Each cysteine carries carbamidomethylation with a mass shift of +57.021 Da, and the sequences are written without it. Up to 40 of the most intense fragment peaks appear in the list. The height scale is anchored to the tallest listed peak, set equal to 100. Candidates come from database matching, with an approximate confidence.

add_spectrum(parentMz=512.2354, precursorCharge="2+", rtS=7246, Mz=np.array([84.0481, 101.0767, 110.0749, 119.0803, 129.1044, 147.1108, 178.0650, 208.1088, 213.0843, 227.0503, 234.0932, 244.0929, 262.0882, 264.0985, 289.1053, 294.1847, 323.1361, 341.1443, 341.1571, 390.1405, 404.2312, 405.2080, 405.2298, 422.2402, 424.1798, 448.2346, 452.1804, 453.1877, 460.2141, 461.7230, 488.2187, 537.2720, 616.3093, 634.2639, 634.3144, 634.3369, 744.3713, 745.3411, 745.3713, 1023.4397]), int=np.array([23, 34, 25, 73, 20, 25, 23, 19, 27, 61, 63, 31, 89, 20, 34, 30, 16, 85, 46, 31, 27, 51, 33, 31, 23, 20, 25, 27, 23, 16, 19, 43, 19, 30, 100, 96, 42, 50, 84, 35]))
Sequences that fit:
#1 TCQPDQFK 99%
Calculated monoisotopic mass: 1022.4491 Da; Precursor error: +6.9 ppm; Cleavages seen: 7 of 7; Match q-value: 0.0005; Precursor neutral mass: 1022.456 Da
Ion assignments: y1-H2O+ at 129.1044; y1+ at 147.1108; a2+ at 234.0932; b2+ at 262.0882; y2+ at 294.1847; int(QPD) at 341.1443; b3+ at 390.1405; y3-H2O+ at 404.2312; y3-NH3+ at 405.2080; y3+ at 422.2402; y7-NH3++ at 453.1877; y7++ at 461.7230; int(PDQF) at 488.2187; y4+ at 537.2720; y5-H2O+ at 616.3093; y5+ at 634.3144; y6-H2O+ at 744.3713; y6-NH3+ at 745.3411

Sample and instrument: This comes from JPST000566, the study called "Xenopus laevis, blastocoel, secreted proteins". Material from Xenopus laevis was analysed. Proteome analysis of blastocoel fluid from Xenopus laevis embryos to identify secreted proteins, using sensitive nanoLC-MS/MS with miniaturized spray columns. Cleavage enzyme: trypsin.